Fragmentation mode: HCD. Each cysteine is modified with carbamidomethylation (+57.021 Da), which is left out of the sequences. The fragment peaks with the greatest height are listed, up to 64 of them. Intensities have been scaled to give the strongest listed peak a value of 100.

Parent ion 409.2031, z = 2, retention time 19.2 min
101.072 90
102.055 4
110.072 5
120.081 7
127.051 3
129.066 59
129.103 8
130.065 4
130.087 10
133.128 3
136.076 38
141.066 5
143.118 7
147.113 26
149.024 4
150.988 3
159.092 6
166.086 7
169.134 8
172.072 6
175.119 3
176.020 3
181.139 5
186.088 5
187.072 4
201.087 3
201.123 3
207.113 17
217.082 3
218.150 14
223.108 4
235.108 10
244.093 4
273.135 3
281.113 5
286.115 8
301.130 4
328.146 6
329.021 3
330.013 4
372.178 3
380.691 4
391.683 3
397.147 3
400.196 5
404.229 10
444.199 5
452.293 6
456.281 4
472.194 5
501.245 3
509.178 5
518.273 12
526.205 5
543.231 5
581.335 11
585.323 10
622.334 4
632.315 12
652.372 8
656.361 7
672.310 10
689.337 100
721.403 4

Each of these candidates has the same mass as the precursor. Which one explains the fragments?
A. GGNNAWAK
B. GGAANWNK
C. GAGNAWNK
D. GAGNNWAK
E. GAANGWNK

D
Matched b and y ions stand at 4 for A, 4 for B, 7 for C, 9 for D and 4 for E.

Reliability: 99%
Matched peaks: 689.337 [y(6)], 101.072 [a(2)], 129.066 [b(2)], 147.113 [y(1)], 218.150 [y(2)], 518.273 [y(4)], 632.315 [y(5)], 130.087 [y(1)-NH3], 672.310 [y(6)-NH3], 404.229 [y(3)], 129.103 [y(1)-H2O], 286.115 [internal-GNN], 159.092 [Imm-W], 172.072 [internal-GN], 186.088 [b(3)], 400.196 [precursor-H2O²⁺], 472.194 [internal-GNNW], 380.691 [y(7)²⁺], 301.130 [internal-NW], 501.245 [y(4)-NH3], 397.147 [b(5)-NH3], 273.135 [internal-NW-CO], 372.178 [y(7)-NH3²⁺], 201.123 [y(2)-NH3]